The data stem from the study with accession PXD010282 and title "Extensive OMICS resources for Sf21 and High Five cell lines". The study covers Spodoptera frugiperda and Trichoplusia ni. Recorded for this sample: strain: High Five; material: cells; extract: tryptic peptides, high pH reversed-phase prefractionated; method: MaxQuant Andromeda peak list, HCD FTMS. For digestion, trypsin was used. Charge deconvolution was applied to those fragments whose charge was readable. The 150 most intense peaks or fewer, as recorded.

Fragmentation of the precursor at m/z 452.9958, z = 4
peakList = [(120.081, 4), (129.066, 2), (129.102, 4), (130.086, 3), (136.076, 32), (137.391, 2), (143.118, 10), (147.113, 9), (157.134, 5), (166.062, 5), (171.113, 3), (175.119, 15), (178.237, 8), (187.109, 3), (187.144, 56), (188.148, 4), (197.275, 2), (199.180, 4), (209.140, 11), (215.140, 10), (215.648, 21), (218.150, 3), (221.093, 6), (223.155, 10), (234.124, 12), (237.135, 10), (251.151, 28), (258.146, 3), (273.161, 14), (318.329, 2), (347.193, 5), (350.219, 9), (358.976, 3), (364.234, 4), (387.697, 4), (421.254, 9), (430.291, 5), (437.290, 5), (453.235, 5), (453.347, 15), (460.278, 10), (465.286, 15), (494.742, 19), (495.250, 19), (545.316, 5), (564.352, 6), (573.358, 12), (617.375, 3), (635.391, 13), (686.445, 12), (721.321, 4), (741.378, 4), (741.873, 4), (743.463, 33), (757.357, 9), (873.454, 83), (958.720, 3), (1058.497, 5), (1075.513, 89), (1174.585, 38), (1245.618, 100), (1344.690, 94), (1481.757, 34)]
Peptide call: TLLHVAVSDVNDDVRR (prob. 99%)
Mods: none; Error: +0.0 ppm; Intensity explained: 77%; Protein: 26S proteasome non-ATPase regulatory subunit 1 (LOC118267453, A0A2H1W0Q6); Protein positions: 604-619; Organism: Spodoptera frugiperda; Observed mass: 1807.954 Da; Residues whose order the peaks leave open: T1-L2, N11-D12, V14-R15
Peak assignments: 143.12: int VA-CO, 171.11: int VA, 175.12: y1, 187.11: int VS, 187.14: a2, 188.15: a2 13C, 209.14: int HV-CO, 215.14: b2, 215.65: y3^2, 223.16: int LH-CO, 237.14: int HV, 251.15: int LH, 258.15: int AVS, 273.16: y4^2, 350.22: int LHV, 364.23: int LLH, 387.70: y6^2, 421.25: int LHVA, 430.29: y3, 437.29: a4, 465.29: b4, 494.74: y8^2, 545.32: y4, 564.35: b5, 617.38: b6-H2O, 635.39: b6, 741.38: y13^2, 757.36: y6-NH3, 873.45: y7, 1058.50: y9-NH3, 1075.51: y9, 1174.59: y10, 1245.62: y11, 1344.69: y12, 1481.76: y13